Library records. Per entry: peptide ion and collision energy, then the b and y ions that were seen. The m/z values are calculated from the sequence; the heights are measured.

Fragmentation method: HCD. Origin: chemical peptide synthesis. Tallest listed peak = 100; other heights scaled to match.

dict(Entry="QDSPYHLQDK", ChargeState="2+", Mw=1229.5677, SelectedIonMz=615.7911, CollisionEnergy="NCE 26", mass=[1102.516, 1084.469, 987.489, 900.457, 640.341, 503.282, 494.248, 450.732, 331.125, 262.140, 244.093, 147.113], i=[21, 21, 83, 79, 50, 59, 73, 44, 14, 100, 52, 56], label=["y9", "b9", "y8", "y7", "y5", "y4", "y8^2", "y7^2", "b3", "y2", "b2", "y1"])

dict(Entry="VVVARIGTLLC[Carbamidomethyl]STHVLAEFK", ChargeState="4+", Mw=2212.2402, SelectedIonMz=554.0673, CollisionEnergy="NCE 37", mass=[1191.583, 1031.552, 944.520, 843.472, 754.424, 709.379, 706.413, 705.398, 672.375, 652.837, 639.352, 607.345, 596.295, 516.280, 494.261, 422.240, 294.181, 199.144, 147.113], i=[13, 13, 15, 23, 16, 5, 42, 56, 40, 4, 14, 40, 14, 11, 21, 18, 100, 68, 85], label=["y10", "y9", "y8", "y7", "b14^2", "y12^2", "y6", "y19^3", "y18^3", "y11^2", "y17^3", "y5", "y10^2", "y9^2", "y4", "y7^2", "y2", "b2", "y1"])

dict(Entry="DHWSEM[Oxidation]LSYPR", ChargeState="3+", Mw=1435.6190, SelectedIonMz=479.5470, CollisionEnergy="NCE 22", mass=[1002.399, 915.367, 802.282, 782.387, 655.247, 635.351, 592.774, 526.204, 522.267, 501.703, 439.172, 435.235, 401.645, 391.697, 328.127, 318.179, 272.172, 261.637, 253.093, 175.119], i=[2, 9, 57, 1, 25, 50, 1, 7, 100, 17, 6, 41, 42, 16, 4, 6, 24, 3, 10, 3], label=["b8", "b7", "b6", "y6", "b5", "y5", "y9^2", "b4", "y4", "b8^2", "b3", "y3", "b6^2", "y6^2", "b5^2", "y5^2", "y2", "y4^2", "b2", "y1"])

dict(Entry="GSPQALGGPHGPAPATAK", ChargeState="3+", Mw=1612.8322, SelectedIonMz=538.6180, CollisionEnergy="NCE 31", mass=[849.458, 712.399, 686.870, 668.336, 655.377, 622.841, 587.322, 564.283, 530.780, 502.270, 487.287, 480.238, 451.728, 370.172, 319.198, 242.114, 218.150, 147.113, 145.061], i=[21, 74, 15, 22, 46, 100, 58, 55, 69, 16, 45, 45, 63, 28, 20, 33, 31, 86, 13], label=["y9", "y8", "y15^2", "b8", "y7", "y14^2", "y13^2", "b13^2", "y12^2", "y11^2", "y5", "b11^2", "b10^2", "b4", "y3", "b3", "y2", "y1", "b2"])

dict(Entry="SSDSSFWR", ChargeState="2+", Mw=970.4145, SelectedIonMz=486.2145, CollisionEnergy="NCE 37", mass=[884.390, 797.358, 682.331, 595.299, 508.267, 377.130, 361.198, 290.098, 175.119, 175.071], i=[14, 78, 100, 46, 29, 1, 22, 12, 49, 43], label=["y7", "y6", "y5", "y4", "y3", "b4", "y2", "b3", "y1", "b2"])

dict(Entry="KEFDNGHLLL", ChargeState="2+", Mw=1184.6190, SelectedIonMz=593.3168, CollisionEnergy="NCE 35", mass=[1057.531, 941.448, 928.489, 828.363, 781.420, 691.305, 666.393, 634.283, 552.350, 527.769, 520.240, 495.329, 471.227, 414.685, 405.213, 358.270, 258.145, 245.186, 132.102], i=[3, 9, 4, 52, 2, 31, 2, 2, 2, 4, 7, 3, 21, 100, 4, 1, 5, 15, 5], label=["y9", "b8", "y8", "b7", "y7", "b6", "y6", "b5", "y5", "b9^2", "b4", "y4", "b8^2", "b7^2", "b3", "y3", "b2", "y2", "y1"])

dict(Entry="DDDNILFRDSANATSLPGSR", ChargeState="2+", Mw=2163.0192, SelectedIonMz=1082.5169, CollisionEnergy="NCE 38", mass=[1748.809, 1262.565, 1175.565, 1104.496, 1060.538, 1025.003, 989.469, 973.506, 967.490, 909.977, 902.469, 852.955, 796.413, 788.426, 739.871, 724.326, 717.389, 686.299, 666.337, 616.341, 573.215, 529.309, 460.131, 416.225, 346.088, 262.151, 231.061, 175.119], i=[2, 3, 24, 15, 57, 40, 7, 9, 61, 100, 9, 9, 4, 4, 3, 3, 12, 2, 7, 12, 27, 9, 42, 67, 17, 3, 15, 39], label=["b16", "b11", "y12", "b9", "y11", "y19^2", "b8", "y10", "y18^2", "y17^2", "y9", "y16^2", "y15^2", "y8", "y14^2", "b13^2", "y7", "b6", "y13^2", "y6", "b5", "y5", "b4", "y4", "b3", "y2", "b2", "y1"])

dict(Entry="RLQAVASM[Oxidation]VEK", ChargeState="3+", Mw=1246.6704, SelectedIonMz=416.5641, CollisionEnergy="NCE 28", mass=[873.461, 850.434, 779.397, 680.328, 639.394, 609.291, 568.357, 546.292, 522.259, 469.288, 398.251, 375.224, 340.668, 305.149, 276.155, 270.192, 235.148, 199.629, 147.113], i=[1, 1, 5, 61, 5, 22, 18, 3, 8, 100, 32, 6, 3, 2, 5, 13, 6, 7, 12], label=["b8", "y8", "y7", "y6", "b6", "y5", "b5", "y10^2", "y4", "b4", "b3", "y3", "y6^2", "y5^2", "y2", "b2", "b4^2", "b3^2", "y1"])

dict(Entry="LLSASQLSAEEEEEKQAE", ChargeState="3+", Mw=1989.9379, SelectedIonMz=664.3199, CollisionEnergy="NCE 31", mass=[1191.501, 1129.573, 1120.464, 991.421, 862.379, 733.336, 604.294, 600.335, 475.251, 314.207, 227.175, 219.098, 148.060], i=[10, 9, 18, 26, 33, 48, 29, 33, 49, 16, 71, 43, 100], label=["y10", "b11", "y9", "y8", "y7", "y6", "y5", "b6", "y4", "b3", "b2", "y2", "y1"])

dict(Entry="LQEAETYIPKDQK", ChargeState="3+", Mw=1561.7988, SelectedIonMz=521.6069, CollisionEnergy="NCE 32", mass=[1121.584, 992.541, 891.493, 728.430, 725.365, 708.854, 661.335, 615.346, 596.814, 587.311, 571.272, 561.295, 496.774, 390.198, 371.193, 308.177, 275.171, 242.150, 147.113], i=[6, 12, 12, 16, 29, 6, 33, 100, 30, 12, 11, 15, 7, 9, 8, 16, 28, 35, 33], label=["y9", "y8", "y7", "y6", "y12^2", "b12^2", "y11^2", "y5", "y10^2", "b10^2", "b5", "y9^2", "y8^2", "y3", "b3", "y5^2", "y2", "b2", "y1"])

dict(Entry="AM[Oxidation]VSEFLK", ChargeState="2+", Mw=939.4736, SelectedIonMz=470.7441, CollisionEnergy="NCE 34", mass=[722.408, 623.340, 536.308, 435.225, 407.265, 318.148, 260.197, 219.080, 147.113], i=[100, 69, 17, 20, 46, 9, 67, 76, 92], label=["y6", "y5", "y4", "y7^2", "y3", "b3", "y2", "b2", "y1"])

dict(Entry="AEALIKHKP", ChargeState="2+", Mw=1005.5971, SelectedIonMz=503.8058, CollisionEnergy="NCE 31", mass=[891.541, 806.525, 509.319, 446.274, 403.766, 385.208, 272.124, 201.087, 116.071], i=[46, 29, 25, 92, 30, 35, 65, 100, 100], label=["b8", "y7", "y4", "b8^2", "y7^2", "b4", "b3", "b2", "y1"])

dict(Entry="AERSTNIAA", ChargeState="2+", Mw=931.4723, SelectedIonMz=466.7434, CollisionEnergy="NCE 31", mass=[843.432, 772.395, 659.311, 545.268, 444.220, 386.701, 357.188, 330.159, 201.087, 161.092], i=[3, 35, 100, 4, 1, 4, 2, 7, 1, 20], label=["b8", "b7", "b6", "b5", "b4", "b7^2", "b3", "b6^2", "b2", "y2"])